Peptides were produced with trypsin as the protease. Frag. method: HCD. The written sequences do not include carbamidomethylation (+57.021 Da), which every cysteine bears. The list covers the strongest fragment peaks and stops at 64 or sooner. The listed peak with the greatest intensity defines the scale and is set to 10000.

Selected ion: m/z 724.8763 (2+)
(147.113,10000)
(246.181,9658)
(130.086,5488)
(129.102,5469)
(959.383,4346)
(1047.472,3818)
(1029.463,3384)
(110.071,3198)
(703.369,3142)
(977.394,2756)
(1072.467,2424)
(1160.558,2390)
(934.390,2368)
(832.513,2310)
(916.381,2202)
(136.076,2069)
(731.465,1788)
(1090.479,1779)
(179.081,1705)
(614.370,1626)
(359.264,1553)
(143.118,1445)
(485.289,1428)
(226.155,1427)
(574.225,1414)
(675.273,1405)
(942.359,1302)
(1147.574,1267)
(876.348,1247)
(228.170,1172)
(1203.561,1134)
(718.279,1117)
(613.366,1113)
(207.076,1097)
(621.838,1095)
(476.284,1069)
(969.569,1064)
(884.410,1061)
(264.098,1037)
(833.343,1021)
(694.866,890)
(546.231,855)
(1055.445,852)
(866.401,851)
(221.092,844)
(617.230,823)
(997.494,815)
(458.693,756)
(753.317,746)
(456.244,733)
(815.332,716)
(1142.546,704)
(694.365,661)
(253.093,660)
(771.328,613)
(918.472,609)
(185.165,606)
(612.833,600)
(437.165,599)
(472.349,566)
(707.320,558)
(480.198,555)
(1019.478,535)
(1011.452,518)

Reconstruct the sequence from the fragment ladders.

Precursor m/z = 724.8763, charge = 2+, neutral mass = 1447.738 Da.

From the C-terminus, the y series, with water plus one proton (19.018) as its origin:
y1 147.113: +128.095 = K
y2 246.181: +99.068 = V
y3 359.264: +113.083 = L/I
y4 472.349: +113.085 = L/I
y ion 731.465: +259.116 = a gap that may be C(+57.02) + V, or K + M, or M + Q (this step gives no order)
y ion 832.513: +101.048 = T
y ion 969.569: +137.056 = H
Taking the last y ion from MH+ leaves 479.18 = an unread stretch

b ladder, read from the N-terminal end, beginning with a proton (1.007):
b1 207.076: +206.069 = Y with the terminal +43.01
b2 264.098: +57.022 = G
b ion 617.230: +353.132 = an unread stretch
b ion 718.279: +101.049 = T
b ion 876.348: +158.069 = a gap that may be A + S, or G + T (this step gives no order)
b ion 977.394: +101.046 = T
b ion 1090.479: +113.085 = L/I
b ion 1203.561: +113.082 = L/I
Remaining mass between the last b ion and MH+ - H2O: 227.17 = a gap that may be K + V (this step gives no order)

Joining the ladders at b 264.098 and y 969.569: 216.09 = a gap that may be D + T, or E + S (this step gives no order)

So far the sequence reads [+43.0058]-YG<gap 216.09>HT<gap 158.069>TLLVK, with masses in place of the unread parts. L = Leu or Ile.

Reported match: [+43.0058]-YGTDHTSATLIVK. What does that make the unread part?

216.09 Da is TD, whose residues add up to 216.075.
158.069 Da is SA, whose residues add up to 158.069.
Calculated mass 1447.731 Da; observed 1447.738 Da.

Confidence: 99%
Matched peaks: immonium H = 110.071, y(1)-H2O = 129.102, y(1)-NH3 = 130.086, immonium Y = 136.076, y(1) = 147.113, a(1) = 179.081, b(1) = 207.076, y(2)-H2O = 228.170, y(2) = 246.181, int(DH) = 253.093, b(2) = 264.098, y(3) = 359.264, y(4) = 472.349, y(9)-H2O^2 = 476.284, b(9)-H2O^2 = 480.198, y(9)^2 = 485.289, y(12)-H2O^2 = 612.833, b(5) = 617.230, y(12)^2 = 621.838, b(6) = 718.279, y(7) = 731.465, y(8) = 832.513, b(8) = 876.348, b(9)-H2O = 959.383, y(9) = 969.569, b(9) = 977.394, b(10)-H2O = 1072.467, b(10) = 1090.479, b(11) = 1203.561